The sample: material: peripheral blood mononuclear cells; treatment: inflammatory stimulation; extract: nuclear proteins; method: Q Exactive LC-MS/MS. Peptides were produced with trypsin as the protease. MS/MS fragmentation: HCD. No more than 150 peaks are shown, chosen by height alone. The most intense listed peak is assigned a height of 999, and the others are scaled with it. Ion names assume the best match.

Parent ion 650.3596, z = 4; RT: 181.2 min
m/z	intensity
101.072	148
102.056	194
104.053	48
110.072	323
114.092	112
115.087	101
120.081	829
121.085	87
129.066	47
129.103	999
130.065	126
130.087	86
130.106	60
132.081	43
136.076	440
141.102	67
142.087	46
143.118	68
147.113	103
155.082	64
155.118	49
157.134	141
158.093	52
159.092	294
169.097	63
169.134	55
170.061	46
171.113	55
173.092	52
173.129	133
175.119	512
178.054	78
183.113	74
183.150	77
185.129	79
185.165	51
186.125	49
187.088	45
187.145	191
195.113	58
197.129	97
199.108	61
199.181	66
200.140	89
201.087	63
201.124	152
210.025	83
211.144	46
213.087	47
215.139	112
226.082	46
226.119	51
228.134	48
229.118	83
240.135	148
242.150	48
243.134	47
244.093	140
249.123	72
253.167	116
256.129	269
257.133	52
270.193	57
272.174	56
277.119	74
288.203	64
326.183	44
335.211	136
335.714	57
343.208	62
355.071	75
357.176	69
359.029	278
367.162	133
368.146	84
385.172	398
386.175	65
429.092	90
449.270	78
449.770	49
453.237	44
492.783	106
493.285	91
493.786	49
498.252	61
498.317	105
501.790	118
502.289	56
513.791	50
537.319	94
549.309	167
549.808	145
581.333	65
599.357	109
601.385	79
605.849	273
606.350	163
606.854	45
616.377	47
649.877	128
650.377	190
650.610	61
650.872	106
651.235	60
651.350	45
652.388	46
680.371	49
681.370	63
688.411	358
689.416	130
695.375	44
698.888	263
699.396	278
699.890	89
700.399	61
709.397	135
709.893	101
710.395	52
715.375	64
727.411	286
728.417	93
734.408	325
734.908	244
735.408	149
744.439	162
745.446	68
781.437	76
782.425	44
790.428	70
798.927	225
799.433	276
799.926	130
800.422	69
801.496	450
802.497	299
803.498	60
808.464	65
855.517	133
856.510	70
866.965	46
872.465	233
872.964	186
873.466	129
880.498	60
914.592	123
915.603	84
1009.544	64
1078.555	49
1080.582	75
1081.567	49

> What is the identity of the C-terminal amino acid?
Arginine [R].

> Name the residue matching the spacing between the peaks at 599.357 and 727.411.
The spacing comes out at 128.054. That corresponds to glutamine (Q), residue mass 128.059.

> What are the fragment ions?
mz,ion
175.119,y1
343.208,y3
335.211,y6++
449.270,y8++
513.791,y9++
549.309,y10++
605.849,y11++
698.888,y12++
734.408,y13++
798.927,y14++
872.465,y15++
270.193,b2
599.357,b5
727.411,b6
501.790,b8++
158.093,y1-NH3
326.183,y3-NH3
652.388,y6-NH3
781.437,y7-NH3
880.498,y8-NH3
1009.544,y9-NH3
1080.582,y10-NH3
253.167,b2-NH3
709.397,b6-H2O
492.783,b8-H2O++
101.072,imm Q
102.056,imm E
120.081,imm F
159.092,imm W
121.085,imm F M+1
335.714,y6++ M+1
449.770,y8++ M+1
493.285,b8-H2O++ M+1
493.786,b8-H2O++ M+2
502.289,b8++ M+1
549.808,y10++ M+1
606.350,y11++ M+1
606.854,y11++ M+2
699.396,y12++ M+1
710.395,b6-H2O M+1
728.417,b6 M+1
734.908,y13++ M+1
735.408,y13++ M+2
799.433,y14++ M+1
872.964,y15++ M+1
873.466,y15++ M+2

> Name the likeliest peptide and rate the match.
LRVETQKFEAWLAEVEGRLPAR
Estimated confidence: almost certain

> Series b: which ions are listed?
b2, b5, b6 and b8.

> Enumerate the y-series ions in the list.
y1, y3, y6, y8, y9, y10, y11, y12, y13, y14 and y15.

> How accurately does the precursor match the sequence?
Error in ppm: +0.6 (calculated m/z 650.3592).